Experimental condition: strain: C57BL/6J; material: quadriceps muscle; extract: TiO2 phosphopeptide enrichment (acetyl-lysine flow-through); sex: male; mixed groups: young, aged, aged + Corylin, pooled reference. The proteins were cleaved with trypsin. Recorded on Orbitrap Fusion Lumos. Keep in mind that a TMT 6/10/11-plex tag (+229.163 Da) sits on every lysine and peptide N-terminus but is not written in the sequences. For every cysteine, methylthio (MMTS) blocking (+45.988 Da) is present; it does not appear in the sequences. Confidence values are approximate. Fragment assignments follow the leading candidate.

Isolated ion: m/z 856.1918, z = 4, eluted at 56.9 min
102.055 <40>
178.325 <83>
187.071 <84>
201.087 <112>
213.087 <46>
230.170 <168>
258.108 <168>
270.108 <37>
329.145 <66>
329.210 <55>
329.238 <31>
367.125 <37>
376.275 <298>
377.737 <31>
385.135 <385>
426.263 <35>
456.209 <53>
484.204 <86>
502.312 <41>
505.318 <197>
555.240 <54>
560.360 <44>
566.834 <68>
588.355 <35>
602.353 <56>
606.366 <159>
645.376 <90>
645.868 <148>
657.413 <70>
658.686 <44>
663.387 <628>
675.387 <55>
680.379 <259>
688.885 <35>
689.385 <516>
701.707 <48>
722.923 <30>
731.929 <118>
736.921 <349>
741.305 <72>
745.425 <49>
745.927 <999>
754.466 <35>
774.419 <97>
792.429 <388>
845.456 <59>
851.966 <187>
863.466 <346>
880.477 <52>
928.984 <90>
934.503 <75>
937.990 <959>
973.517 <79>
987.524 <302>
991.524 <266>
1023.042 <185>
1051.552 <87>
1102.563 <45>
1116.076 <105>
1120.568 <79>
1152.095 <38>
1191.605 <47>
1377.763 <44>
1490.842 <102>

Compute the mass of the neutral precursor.
Result 3420.738 Da; calc: (m/z − 1.00728) × 4.

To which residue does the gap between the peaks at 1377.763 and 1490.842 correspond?
The residue mass of leucine or isoleucine (L/I) is 113.084, which matches the gap of 113.079.

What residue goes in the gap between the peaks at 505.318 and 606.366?
The distance between the peaks is 101.048, which fits the residue mass of threonine (T), 101.048.

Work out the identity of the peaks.
376.275 [y1 +K]; 505.318 [y2 +E]; 606.366 [y3 +T]; 663.387 [y4 +G]; 792.429 [y5 +E]; 863.466 [y6 +A]; 934.503 [y7 +A]; 991.524 [y8 +G]; 1120.568 [y9 +E]; 1191.605 [y10 +A]; 329.238 [b1 +V]; 502.312 [b5(2+)]; 566.834 [b6(2+) +E]; 602.353 [b7(2+) +A]; 645.868 [b8(2+) +S]; 1377.763 [b9 +S]; 689.385 [b9(2+)]; 1490.842 [b10 +L]; 745.927 [b10(2+)]; 851.966 [b12(2+) +PN[Deamidated]]; 880.477 [b13(2+) +G]; 937.990 [b14(2+) +D]; 987.524 [b15(2+) +V]; 1023.042 [b16(2+) +A]; 1051.552 [b17(2+) +G]; 1116.076 [b18(2+) +E]; 588.355 [y3-H2O]; 645.376 [y4-H2O]; 774.419 [y5-H2O]; 845.456 [y6-H2O]; 973.517 [y8-H2O]; 1102.563 [y9-H2O]; 680.379 [b9-H2O(2+)]; 736.921 [b10-H2O(2+)]; 928.984 [b14-H2O(2+)]; 187.071 [GE internal]; 201.087 [EA internal]; 213.087 [PN[Deamidated] internal]; 258.108 [AGE internal]; 270.108 [PN[Deamidated]G internal]; 329.145 [AGEA internal]; 385.135 [PN[Deamidated]GD internal]; 484.204 [PN[Deamidated]GDV internal]; 555.240 [PN[Deamidated]GDVA internal]; 675.387 [TKSE internal]; 102.055 [E immonium]; 230.170 [intact tag]

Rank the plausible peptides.
VTKSEEASSLPN[Deamidated]GDVAGEAEGAAEGTEK
Probability: 95%

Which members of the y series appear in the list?
y1, y2, y3, y4, y5, y6, y7, y8, y9 and y10.